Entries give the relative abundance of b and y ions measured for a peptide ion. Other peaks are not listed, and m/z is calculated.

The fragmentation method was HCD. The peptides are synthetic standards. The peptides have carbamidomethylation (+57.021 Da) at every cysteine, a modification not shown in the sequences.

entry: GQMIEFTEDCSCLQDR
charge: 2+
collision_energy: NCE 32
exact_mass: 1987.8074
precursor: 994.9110
mz_values: [175.12, 186.09, 290.15, 317.13, 418.20, 430.21, 531.29, 559.25, 691.32, 706.32, 778.35, 938.38, 1053.41, 1182.45, 1283.50, 1430.57, 1559.61, 1672.69, 1803.73]
intensity_values: [259, 999, 111, 700, 121, 70, 95, 43, 63, 22, 143, 378, 361, 379, 631, 683, 614, 138, 43]
ann: ["y1", "b2", "y2", "b3", "y3", "b4", "y4", "b5", "y5", "b6", "y6", "y7", "y8", "y9", "y10", "y11", "y12", "y13", "y14"]

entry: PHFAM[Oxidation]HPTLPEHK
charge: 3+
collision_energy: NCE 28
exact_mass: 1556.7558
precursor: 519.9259
mz_values: [147.11, 235.12, 284.17, 369.16, 382.19, 411.23, 468.21, 479.76, 510.27, 524.76, 553.28, 588.80, 600.26, 623.35, 637.80, 662.33, 706.33, 724.40, 730.86, 737.32, 821.45]
intensity_values: [232, 838, 297, 218, 73, 849, 85, 65, 308, 94, 74, 113, 95, 121, 280, 999, 166, 134, 281, 348, 299]
ann: ["y1", "b2", "y2", "b6(2+)", "b3", "y7(2+)", "b8(2+)", "y8(2+)", "y4", "b9(2+)", "y9(2+)", "y10(2+)", "b5", "y5", "b11(2+)", "y11(2+)", "b12(2+)", "y6", "y12(2+)", "b6", "y7"]

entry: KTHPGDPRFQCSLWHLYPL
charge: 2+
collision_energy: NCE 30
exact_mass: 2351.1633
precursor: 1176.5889
mz_values: [229.15, 367.21, 392.22, 521.28, 636.31, 642.36, 762.87, 828.44, 855.91, 858.94, 916.45, 924.44, 980.98, 993.49, 1062.02, 1062.52, 1111.04, 1112.54, 1716.87]
intensity_values: [109, 159, 67, 18, 873, 55, 19, 17, 101, 34, 26, 528, 769, 50, 49, 999, 45, 36, 28]
ann: ["y2", "b3", "y3", "b5", "b6", "y5", "b13(2+)", "y6", "b14(2+)", "y13(2+)", "y14(2+)", "b15(2+)", "b16(2+)", "y16(2+)", "y17(2+)", "b17(2+)", "b18(2+)", "y18(2+)", "y13"]

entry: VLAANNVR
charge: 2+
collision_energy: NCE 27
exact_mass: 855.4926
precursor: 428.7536
mz_values: [175.12, 213.16, 251.64, 274.19, 284.20, 287.16, 322.68, 355.23, 379.22, 388.23, 502.27, 573.31, 644.35, 757.43]
intensity_values: [20, 216, 3, 7, 37, 7, 12, 2, 32, 13, 77, 190, 999, 117]
ann: ["y1", "b2", "y4(2+)", "y2", "b3", "y5(2+)", "y6(2+)", "b4", "y7(2+)", "y3", "y4", "y5", "y6", "y7"]

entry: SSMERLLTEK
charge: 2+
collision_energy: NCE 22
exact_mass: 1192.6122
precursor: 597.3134
mz_values: [147.11, 175.07, 276.16, 377.20, 510.28, 524.26, 553.80, 603.37, 704.34, 817.42, 888.51, 918.47, 1047.51]
intensity_values: [659, 74, 280, 453, 235, 116, 101, 128, 114, 509, 89, 342, 999]
ann: ["y1", "b2", "y2", "y3", "y8(2+)", "b9(2+)", "y9(2+)", "y5", "b6", "b7", "y7", "b8", "b9"]

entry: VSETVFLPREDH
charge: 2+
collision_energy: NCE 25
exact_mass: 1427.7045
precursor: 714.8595
mz_values: [156.08, 187.11, 417.20, 516.27, 557.29, 621.81, 653.30, 663.33, 665.33, 766.38, 913.45, 1012.52, 1113.57, 1242.61, 1273.64]
intensity_values: [239, 60, 224, 85, 104, 185, 819, 87, 132, 371, 999, 185, 171, 72, 127]
ann: ["y1", "b2", "b4", "b5", "y9(2+)", "y10(2+)", "y5", "b6", "y11(2+)", "y6", "y7", "y8", "y9", "y10", "b11"]

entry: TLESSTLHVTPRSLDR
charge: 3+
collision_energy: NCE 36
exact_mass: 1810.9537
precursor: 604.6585
mz_values: [175.12, 215.14, 344.18, 422.74, 472.27, 490.26, 540.80, 597.34, 647.86, 691.38, 734.90, 743.42, 799.42, 819.43, 844.46, 855.96, 869.44]
intensity_values: [575, 386, 17, 45, 55, 97, 198, 117, 152, 215, 685, 20, 999, 47, 19, 46, 19]
ann: ["y1", "b2", "b3", "y7(2+)", "y8(2+)", "y4", "y9(2+)", "y10(2+)", "y11(2+)", "y12(2+)", "y13(2+)", "y6", "y14(2+)", "b15(2+)", "y7", "y15(2+)", "b8"]

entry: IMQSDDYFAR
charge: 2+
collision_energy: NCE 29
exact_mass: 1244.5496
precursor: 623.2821
mz_values: [175.12, 245.13, 246.16, 373.19, 393.22, 501.22, 556.29, 566.74, 671.31, 786.34, 873.37, 1001.43, 1132.47]
intensity_values: [109, 207, 119, 94, 170, 65, 280, 62, 204, 201, 999, 920, 196]
ann: ["y1", "b2", "y2", "b3", "y3", "y8(2+)", "y4", "y9(2+)", "y5", "y6", "y7", "y8", "y9"]

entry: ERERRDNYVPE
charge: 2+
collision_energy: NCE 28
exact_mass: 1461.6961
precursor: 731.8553
mz_values: [245.11, 286.15, 364.20, 415.19, 421.71, 478.74, 524.76, 560.27, 571.29, 609.80, 621.29, 658.33, 667.33, 727.40, 736.31, 842.42, 892.42, 1048.52, 1177.56]
intensity_values: [181, 60, 72, 92, 196, 55, 19, 54, 51, 486, 18, 171, 999, 96, 18, 87, 32, 66, 18]
ann: ["y2", "b2", "b5(2+)", "b3", "b6(2+)", "b7(2+)", "y8(2+)", "b8(2+)", "b4", "b9(2+)", "y5", "b10(2+)", "y10(2+)", "b5", "y6", "b6", "y7", "y8", "y9"]

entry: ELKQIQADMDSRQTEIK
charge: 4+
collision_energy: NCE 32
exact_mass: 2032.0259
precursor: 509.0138
mz_values: [147.11, 243.13, 260.20, 371.23, 389.24, 431.24, 431.87, 488.76, 490.29, 499.29, 554.28, 586.78, 591.95, 597.64, 611.79, 618.35, 635.34, 647.31, 711.34, 767.88, 822.90, 831.91, 861.48, 976.51, 1107.55, 1222.57]
intensity_values: [319, 17, 354, 62, 28, 476, 5, 148, 24, 73, 363, 65, 27, 75, 481, 25, 6, 999, 129, 26, 11, 27, 40, 27, 17, 8]
ann: ["y1", "b2", "y2", "b3", "y3", "y7(2+)", "y11(3+)", "y8(2+)", "y4", "b4", "y9(2+)", "b10(2+)", "b15(3+)", "y15(3+)", "y10(2+)", "y5", "y16(3+)", "y11(2+)", "y12(2+)", "y13(2+)", "b14(2+)", "y14(2+)", "y7", "y8", "y9", "y10"]

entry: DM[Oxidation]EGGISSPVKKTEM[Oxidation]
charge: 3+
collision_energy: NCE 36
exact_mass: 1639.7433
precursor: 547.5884
mz_values: [166.05, 263.07, 295.10, 326.67, 376.20, 392.11, 396.14, 424.73, 449.13, 468.25, 506.16, 511.76, 524.24, 568.30, 596.82, 625.33, 652.33, 689.85, 751.40, 848.45, 935.49, 1022.52]
intensity_values: [885, 930, 71, 41, 29, 133, 94, 932, 18, 316, 53, 519, 331, 124, 258, 999, 403, 650, 162, 437, 125, 206]
ann: ["y1", "b2", "y2", "y5(2+)", "y6(2+)", "b3", "y3", "y7(2+)", "b4", "y8(2+)", "b5", "y9(2+)", "y4", "y10(2+)", "y11(2+)", "y12(2+)", "y5", "y13(2+)", "y6", "y7", "y8", "y9"]